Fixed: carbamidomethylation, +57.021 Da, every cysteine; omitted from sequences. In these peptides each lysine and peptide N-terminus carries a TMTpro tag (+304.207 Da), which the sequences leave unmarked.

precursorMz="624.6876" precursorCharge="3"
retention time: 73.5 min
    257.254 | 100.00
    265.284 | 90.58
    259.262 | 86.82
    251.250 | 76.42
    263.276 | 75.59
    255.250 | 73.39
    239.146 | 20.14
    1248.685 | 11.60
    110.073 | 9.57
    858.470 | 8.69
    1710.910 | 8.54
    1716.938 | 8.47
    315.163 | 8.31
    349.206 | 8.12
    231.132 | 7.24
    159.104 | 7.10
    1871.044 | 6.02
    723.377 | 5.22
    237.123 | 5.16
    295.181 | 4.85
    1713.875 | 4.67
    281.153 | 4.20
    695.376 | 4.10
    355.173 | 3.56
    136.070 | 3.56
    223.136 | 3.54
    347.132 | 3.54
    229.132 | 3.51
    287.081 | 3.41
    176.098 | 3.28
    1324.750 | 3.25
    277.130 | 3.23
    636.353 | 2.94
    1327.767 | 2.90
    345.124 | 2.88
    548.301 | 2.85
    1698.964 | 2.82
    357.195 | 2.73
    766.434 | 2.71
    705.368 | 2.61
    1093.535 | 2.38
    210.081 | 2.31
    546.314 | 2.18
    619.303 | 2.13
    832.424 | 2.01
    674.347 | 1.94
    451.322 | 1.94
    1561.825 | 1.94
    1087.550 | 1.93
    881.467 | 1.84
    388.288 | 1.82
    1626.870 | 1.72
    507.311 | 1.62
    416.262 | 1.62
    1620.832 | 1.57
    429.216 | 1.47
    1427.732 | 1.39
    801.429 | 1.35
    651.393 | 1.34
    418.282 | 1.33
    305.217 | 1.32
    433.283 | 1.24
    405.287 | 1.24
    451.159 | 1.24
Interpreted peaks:
m/z 416.262: y3
m/z 674.347: y5
m/z 1324.750: y8
m/z 548.301: b2
m/z 695.376: b3
m/z 1327.767: b6
m/z 305.217: whole tag
ID: QDFAKEEIQR (highly likely)
Mods: only the fixed ones
Error: +0.6 ppm
Cleavages seen: 5 of 9
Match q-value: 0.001
Order not shown by the fragments: Q1-D2, A4-K5, I8-R10

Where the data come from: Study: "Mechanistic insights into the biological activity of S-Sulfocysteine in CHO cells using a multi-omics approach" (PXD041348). Organism(s): Cricetulus griseus. Recorded for this sample: run type: fraction series; strain: CHO-K1 GS; material: cells; extract: tryptic peptides, high pH reversed-phase fraction; fraction: fraction 2. For digestion, trypsin was used. The instrument in this experiment was timsTOF Pro.